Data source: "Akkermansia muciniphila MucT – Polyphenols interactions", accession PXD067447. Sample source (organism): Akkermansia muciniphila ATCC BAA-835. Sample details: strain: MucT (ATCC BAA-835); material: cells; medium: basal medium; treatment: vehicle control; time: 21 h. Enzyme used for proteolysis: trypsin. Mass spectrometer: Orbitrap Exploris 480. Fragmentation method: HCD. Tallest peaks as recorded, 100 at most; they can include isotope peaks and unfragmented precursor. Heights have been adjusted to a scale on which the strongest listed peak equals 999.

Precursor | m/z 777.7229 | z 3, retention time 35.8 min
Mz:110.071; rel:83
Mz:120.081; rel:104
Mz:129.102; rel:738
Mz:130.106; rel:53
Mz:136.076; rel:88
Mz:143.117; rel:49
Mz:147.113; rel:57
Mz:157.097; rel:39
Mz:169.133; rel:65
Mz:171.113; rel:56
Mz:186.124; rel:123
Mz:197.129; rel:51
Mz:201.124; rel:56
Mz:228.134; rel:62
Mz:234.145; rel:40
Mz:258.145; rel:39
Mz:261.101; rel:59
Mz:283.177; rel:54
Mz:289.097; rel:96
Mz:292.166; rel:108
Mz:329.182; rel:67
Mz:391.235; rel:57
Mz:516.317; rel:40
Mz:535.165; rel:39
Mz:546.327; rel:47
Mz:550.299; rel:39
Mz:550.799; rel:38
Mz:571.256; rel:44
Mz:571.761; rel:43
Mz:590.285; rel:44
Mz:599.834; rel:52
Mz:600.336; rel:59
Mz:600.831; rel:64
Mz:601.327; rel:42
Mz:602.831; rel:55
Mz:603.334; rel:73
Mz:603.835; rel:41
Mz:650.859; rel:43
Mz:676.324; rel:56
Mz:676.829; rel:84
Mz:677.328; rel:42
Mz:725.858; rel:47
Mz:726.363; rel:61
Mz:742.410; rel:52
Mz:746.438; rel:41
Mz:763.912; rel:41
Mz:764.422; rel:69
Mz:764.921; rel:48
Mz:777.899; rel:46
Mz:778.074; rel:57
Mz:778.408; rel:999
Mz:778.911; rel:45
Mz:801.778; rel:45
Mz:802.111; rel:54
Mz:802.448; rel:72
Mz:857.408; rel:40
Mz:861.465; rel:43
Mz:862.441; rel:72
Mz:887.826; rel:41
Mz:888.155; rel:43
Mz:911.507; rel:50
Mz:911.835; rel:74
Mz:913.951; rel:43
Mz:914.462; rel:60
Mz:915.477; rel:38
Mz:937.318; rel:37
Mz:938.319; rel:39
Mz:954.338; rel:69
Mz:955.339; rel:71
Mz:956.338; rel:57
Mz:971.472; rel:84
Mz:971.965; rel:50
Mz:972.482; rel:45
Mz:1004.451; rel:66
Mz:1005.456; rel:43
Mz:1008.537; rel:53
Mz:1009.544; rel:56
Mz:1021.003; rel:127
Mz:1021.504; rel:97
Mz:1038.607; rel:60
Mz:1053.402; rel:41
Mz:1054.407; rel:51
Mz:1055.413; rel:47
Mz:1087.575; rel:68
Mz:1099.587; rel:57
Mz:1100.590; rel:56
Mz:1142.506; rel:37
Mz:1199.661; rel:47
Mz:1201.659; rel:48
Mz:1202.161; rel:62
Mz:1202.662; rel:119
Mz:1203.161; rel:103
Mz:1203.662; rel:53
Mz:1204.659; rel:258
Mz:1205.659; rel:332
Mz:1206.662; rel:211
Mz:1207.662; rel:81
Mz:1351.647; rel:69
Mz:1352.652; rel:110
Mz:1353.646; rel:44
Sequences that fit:
1) YKVDLFDVPLHYNMYQASK, probability 99%
Modifications: none | Calculated mass: 2330.1405 Da | Precursor mass error: +2.7 ppm | Explained intensity: 25% | Bond coverage: 8 of 18 | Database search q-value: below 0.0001 | Protein match: Alpha amylase catalytic region (Amuc_1812, B2UN19) | Position in protein: 280-298 | Protein's organism: Akkermansia muciniphila | Neutral mass: 2330.147 Da | Stretches of unproven order: Y1-K2, D4-D7, P9-L10, Y12-A17
Labelled peaks:
ion	m/z
y1	147.113
y2	234.145
y8	1004.451
y9 2+	571.256
y11	1351.647
y11 2+	676.324
y12 2+	725.858
b2	292.166
b3	391.235
y1-H2O	129.102
immonium H	110.071
immonium F	120.081
immonium Y	136.076
y1-H2O isotope	130.106
y9 2+ isotope	571.761
y11 2+ isotope	676.829
y11 2+ 2nd isotope	677.328
y12 2+ isotope	726.363
y8 isotope	1005.456
y11 isotope	1352.652
y11 2nd isotope	1353.646